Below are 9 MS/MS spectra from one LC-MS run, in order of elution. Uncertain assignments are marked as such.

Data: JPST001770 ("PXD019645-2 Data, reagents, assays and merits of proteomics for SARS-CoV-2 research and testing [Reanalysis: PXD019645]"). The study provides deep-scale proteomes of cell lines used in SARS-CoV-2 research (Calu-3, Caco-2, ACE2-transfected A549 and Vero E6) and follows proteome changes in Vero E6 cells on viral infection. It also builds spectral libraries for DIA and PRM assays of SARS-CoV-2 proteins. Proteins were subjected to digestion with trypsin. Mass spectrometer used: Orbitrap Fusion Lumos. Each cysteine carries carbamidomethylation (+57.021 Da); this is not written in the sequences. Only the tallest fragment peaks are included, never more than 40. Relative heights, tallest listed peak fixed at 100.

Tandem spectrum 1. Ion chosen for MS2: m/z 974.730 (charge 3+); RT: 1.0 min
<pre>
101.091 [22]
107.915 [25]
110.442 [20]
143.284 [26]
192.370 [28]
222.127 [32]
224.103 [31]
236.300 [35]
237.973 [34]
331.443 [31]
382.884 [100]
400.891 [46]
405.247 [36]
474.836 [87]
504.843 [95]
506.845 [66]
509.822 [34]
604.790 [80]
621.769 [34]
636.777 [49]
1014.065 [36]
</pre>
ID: no confident match

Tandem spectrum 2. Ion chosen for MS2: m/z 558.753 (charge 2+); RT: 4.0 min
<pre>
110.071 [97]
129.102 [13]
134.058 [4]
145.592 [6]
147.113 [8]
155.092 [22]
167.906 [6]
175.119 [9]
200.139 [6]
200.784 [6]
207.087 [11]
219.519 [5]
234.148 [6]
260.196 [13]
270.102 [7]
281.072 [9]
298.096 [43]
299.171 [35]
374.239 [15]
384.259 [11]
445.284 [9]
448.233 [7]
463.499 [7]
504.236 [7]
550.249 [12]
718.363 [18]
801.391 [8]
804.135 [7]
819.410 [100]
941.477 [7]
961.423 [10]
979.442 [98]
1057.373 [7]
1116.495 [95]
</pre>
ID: HCTNGVWSR - probable, 90%
Peak assignments: 110.071 (H immonium), 175.119 (y1), 270.102 (a2), 298.096 (b2), 448.233 (y3), 718.363 (y6), 819.410 (y7), 961.423 (y8-H2O), 979.442 (y8), 1116.495 (p)

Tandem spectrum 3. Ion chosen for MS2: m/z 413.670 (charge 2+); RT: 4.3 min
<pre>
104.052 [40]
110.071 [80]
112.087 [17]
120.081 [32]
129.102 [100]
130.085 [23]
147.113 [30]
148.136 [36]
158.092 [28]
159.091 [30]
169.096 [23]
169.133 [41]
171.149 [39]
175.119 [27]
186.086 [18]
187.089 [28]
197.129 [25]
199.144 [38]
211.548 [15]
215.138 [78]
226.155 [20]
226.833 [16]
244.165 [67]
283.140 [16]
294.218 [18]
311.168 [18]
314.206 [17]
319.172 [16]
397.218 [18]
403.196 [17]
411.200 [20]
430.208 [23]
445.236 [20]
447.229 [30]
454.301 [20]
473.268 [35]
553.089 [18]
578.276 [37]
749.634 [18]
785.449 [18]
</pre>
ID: unidentified

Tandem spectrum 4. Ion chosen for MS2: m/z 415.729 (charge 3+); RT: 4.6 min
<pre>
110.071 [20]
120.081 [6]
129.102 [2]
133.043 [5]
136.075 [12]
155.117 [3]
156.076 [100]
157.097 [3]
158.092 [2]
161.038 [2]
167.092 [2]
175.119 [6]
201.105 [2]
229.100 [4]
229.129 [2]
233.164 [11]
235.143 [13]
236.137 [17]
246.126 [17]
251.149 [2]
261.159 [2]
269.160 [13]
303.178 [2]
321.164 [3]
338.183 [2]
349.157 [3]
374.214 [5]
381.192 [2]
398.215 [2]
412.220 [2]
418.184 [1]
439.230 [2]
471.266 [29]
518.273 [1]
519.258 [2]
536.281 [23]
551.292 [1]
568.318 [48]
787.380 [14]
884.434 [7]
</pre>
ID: unassigned

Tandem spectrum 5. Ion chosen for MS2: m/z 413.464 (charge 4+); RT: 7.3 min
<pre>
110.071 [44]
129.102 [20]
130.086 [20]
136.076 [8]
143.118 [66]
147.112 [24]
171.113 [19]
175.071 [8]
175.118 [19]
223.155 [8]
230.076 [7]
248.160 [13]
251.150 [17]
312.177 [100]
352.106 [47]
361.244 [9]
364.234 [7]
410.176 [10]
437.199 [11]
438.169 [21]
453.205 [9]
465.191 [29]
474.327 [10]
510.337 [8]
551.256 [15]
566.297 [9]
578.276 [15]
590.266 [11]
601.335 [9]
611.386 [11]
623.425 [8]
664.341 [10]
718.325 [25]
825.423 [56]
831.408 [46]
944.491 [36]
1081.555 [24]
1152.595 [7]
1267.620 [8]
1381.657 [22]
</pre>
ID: no confident match

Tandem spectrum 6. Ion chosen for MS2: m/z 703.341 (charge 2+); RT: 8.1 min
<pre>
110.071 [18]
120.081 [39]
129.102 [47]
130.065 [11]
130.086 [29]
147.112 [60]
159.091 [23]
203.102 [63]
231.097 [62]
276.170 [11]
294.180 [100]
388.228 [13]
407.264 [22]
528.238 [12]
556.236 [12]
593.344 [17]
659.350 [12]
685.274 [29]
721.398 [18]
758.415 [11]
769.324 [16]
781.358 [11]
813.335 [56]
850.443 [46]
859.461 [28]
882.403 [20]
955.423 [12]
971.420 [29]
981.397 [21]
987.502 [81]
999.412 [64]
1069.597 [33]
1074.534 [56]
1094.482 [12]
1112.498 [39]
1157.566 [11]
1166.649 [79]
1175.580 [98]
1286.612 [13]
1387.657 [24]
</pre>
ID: TETSHEQWLFK - confident, 99%
Peak assignments: 110.071 (H immonium), 120.081 (F immonium), 129.102 (y1-H2O), 130.086 (y1-NH3), 147.112 (y1), 159.091 (W immonium), 203.102 (a2), 231.097 (b2), 276.170 (y2-H2O), 294.180 (y2), 407.264 (y3), 528.238 (a5), 556.236 (b5), 593.344 (y4), 685.274 (b6), 721.398 (y5), 813.335 (b7), 850.443 (y6), 971.420 (a8), 981.397 (b8-H2O), 987.502 (y7), 999.412 (b8), 1074.534 (y8), 1094.482 (b9-H2O), 1112.498 (b9), 1157.566 (y9-H2O), 1175.580 (y9), 1286.612 (y10-H2O)

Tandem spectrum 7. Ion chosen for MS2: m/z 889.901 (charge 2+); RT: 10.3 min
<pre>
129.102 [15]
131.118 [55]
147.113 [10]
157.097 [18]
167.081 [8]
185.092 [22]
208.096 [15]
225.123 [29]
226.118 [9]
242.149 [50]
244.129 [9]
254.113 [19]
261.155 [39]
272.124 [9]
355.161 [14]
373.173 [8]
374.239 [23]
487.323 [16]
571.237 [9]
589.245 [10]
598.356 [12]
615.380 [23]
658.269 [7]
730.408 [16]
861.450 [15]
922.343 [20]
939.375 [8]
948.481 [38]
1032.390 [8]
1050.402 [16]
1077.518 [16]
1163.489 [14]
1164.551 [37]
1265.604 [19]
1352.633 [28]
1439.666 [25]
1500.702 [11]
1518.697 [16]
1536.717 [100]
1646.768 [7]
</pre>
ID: unassigned

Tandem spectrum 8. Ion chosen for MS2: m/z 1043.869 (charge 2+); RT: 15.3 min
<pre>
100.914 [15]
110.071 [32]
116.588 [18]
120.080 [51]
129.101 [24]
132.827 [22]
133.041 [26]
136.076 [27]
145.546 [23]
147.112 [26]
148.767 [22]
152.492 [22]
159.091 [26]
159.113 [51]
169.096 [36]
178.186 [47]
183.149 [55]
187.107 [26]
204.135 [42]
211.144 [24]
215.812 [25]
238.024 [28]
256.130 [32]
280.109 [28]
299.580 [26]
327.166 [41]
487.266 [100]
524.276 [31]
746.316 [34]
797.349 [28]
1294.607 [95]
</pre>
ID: not identified

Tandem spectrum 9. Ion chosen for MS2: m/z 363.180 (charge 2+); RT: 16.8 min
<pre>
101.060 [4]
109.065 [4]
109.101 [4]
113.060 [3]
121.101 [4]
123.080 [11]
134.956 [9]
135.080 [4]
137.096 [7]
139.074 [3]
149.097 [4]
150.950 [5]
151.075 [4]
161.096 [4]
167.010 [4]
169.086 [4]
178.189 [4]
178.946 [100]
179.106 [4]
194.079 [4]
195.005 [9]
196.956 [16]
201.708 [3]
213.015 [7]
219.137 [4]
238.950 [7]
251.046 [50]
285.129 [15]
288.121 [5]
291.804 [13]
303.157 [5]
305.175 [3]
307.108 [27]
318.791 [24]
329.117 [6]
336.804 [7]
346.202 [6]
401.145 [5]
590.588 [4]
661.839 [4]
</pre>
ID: not identified